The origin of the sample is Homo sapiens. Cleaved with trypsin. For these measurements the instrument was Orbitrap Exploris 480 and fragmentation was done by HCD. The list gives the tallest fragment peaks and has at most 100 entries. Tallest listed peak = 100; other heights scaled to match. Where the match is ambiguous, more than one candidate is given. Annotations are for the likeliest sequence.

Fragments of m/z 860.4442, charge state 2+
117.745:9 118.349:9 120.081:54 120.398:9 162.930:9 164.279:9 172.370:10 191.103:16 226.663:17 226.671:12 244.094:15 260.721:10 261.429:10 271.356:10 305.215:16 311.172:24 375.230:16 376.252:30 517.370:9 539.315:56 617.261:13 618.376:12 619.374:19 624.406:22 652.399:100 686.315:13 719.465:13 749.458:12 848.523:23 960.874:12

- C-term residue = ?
  Alanine (A).

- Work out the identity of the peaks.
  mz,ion
191.103,y(2)+ +TA
376.252,b(1)+ +(tmtpro)-A
539.315,b(2)+ +Y
652.399,b(3)+ +L
749.458,b(4)+ +P
848.523,b(5)+ +V
624.406,a(3)+
244.094,int(NE)
311.172,int(PVN)
120.081,immonium F
305.215,whole tag

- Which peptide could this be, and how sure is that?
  {"(tmtpro)-AYLPVNESFGFTA": "99%"}